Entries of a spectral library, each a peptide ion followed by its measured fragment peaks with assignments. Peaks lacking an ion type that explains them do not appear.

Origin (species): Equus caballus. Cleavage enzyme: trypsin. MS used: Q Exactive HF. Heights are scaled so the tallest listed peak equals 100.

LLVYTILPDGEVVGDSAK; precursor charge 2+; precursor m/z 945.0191
136.076:16.0 [imm(Y)]
199.180:35.7 [a2]
227.175:99.7 [b2]
247.109:8.8 [int. YT-H2O]
265.118:7.8 [int. YT]
270.108:7.9 [int. PDG]
305.182:11.4 [y3]
310.212:13.3 [int. TIL-H2O]
326.244:36.5 [b3]
328.224:9.4 [int. TIL]
399.150:16.2 [int. PDGE]
477.230:47.4 [y5]
498.217:14.6 [int. PDGEV]
572.346:12.0 [b5-H2O]
576.298:36.9 [y6]
597.288:10.1 [int. PDGEVV]
675.368:9.8 [y7]
861.429:24.9 [y9]
1073.511:100.0 [y11]
1186.592:28.4 [y12]
ID confidence: 99%

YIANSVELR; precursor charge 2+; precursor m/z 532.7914
136.076:100.0 [imm(Y)]
175.119:27.2 [y1]
249.160:77.7 [a2]
277.155:6.0 [b2]
288.203:19.2 [y2]
603.348:6.0 [y5]
717.389:9.7 [y6]
788.430:75.8 [y7]
901.509:5.7 [y8]
ID confidence: 99%

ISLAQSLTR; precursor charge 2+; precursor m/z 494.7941
158.093:2.0 [y1-NH3]
173.129:23.8 [a2]
175.119:10.9 [y1]
183.113:13.7 [b2-H2O]
200.103:2.1 [int. AQ]
201.124:100.0 [b2]
215.140:4.6 [int. LT]
296.197:10.3 [b3-H2O]
476.282:11.5 [y4]
604.342:20.0 [y5]
675.379:39.3 [y6]
788.464:21.2 [y7]
857.485:2.4 [y8-H2O]
875.496:32.9 [y8]
ID confidence: 99%

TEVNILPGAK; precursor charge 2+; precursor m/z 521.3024
130.087:3.7 [y1-NH3]
147.113:5.8 [y1]
155.082:6.8 [int. PG]
200.140:8.4 [y2-H2O]
201.124:4.2 [y2-NH3]
203.103:76.0 [a2]
214.119:17.8 [int. VN]
218.150:5.5 [y2]
226.119:11.3 [int. PGA]
228.135:9.8 [int. NI]
231.098:56.4 [b2]
275.172:10.0 [y3]
312.155:1.5 [b3-H2O]
327.203:13.6 [int. VNI]
341.219:4.0 [int. NIL]
354.215:5.4 [y4-H2O]
372.225:100.0 [y4]
485.309:18.4 [y5]
598.393:6.8 [y6]
695.409:2.7 [y7-NH3]
712.437:13.4 [y7]
811.504:10.7 [y8]
ID confidence: 99%